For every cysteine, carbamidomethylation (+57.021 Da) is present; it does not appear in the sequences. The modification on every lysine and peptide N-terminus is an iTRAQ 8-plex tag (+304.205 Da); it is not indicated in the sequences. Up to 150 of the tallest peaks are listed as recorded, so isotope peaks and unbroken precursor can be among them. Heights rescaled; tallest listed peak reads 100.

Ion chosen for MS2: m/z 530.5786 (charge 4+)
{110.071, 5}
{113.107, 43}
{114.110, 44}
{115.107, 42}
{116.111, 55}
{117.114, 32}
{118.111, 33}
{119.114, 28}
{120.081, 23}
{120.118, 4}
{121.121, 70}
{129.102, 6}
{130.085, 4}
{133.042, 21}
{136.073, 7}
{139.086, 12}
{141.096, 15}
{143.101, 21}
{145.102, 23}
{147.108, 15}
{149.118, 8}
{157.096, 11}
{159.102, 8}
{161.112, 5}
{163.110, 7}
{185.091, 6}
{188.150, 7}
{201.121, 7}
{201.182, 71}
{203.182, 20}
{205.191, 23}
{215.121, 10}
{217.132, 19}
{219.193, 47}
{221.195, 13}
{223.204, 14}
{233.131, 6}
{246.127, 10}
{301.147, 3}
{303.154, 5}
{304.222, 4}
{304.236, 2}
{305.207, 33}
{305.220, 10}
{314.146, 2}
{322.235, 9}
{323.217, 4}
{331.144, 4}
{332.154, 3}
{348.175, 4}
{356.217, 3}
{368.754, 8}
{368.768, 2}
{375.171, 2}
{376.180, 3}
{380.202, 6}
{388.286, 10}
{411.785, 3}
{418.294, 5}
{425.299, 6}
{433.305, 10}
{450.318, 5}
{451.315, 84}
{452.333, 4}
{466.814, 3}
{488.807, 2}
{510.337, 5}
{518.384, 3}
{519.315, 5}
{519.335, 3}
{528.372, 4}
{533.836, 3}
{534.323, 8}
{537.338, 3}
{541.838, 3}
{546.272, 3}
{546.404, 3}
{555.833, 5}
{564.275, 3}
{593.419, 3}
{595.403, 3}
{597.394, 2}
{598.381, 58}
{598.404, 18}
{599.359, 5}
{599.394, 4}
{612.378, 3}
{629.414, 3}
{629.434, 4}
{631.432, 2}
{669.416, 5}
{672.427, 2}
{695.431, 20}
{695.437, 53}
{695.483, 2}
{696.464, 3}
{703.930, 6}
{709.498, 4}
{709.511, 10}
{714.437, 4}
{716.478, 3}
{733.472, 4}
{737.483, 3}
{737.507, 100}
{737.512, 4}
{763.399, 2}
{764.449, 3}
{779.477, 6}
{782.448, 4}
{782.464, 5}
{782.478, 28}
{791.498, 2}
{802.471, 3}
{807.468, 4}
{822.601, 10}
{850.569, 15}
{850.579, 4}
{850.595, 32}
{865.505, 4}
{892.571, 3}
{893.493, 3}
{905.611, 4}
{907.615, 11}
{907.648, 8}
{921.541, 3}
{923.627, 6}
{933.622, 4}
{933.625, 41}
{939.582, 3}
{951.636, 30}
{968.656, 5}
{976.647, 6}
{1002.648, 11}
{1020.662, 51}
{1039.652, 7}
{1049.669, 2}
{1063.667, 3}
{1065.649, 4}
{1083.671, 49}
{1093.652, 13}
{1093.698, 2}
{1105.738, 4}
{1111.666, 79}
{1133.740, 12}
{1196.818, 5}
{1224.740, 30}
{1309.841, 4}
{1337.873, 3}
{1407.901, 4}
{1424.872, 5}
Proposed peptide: KLTCIISPFK
Reliability: 0.99
Alternative assignments: none found
Elemental formula: C77[13C]21H167N22[15N]3O23S | Mass error: -7.1 ppm | Share of listed intensity explained: 48% | Cleavages seen: 9 of 9 | Measured neutral mass: 2118.285 Da
Peaks accounted for: 451.32 y1+ | 1111.67 b4+ | 121.12 reporter ion | 598.38 y2+ | 116.11 reporter ion | 695.44 y3+ | 1083.67 a4+ | 114.11 reporter ion | 113.11 reporter ion | 115.11 reporter ion | 933.63 b3-H2O+ | 118.11 reporter ion | 117.11 reporter ion | 850.60 b2+ | 951.64 b3+ | 1224.74 b5+ | 119.11 reporter ion | 782.48 y4+ | 133.04 immonium C(cam) | 1093.65 b4-H2O+ | 822.60 a2+ | 433.31 y1-H2O+ | 709.51 a1+ | 703.93 b7-H2O++ | 923.63 a3+ | 669.42 b6++ | 1424.87 b7+ | 737.51 b1+ | 120.12 reporter ion | 764.45 y4-H2O+

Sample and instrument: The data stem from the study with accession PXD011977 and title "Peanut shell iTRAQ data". The origin of the sample is Arachis hypogaea. Recorded for this sample: run type: fraction series; material: shell; extract: high-pH reversed-phase peptide fraction; itraq channels: mixed treatment conditions. Cleaved with trypsin. Which instrument? TripleTOF 5600.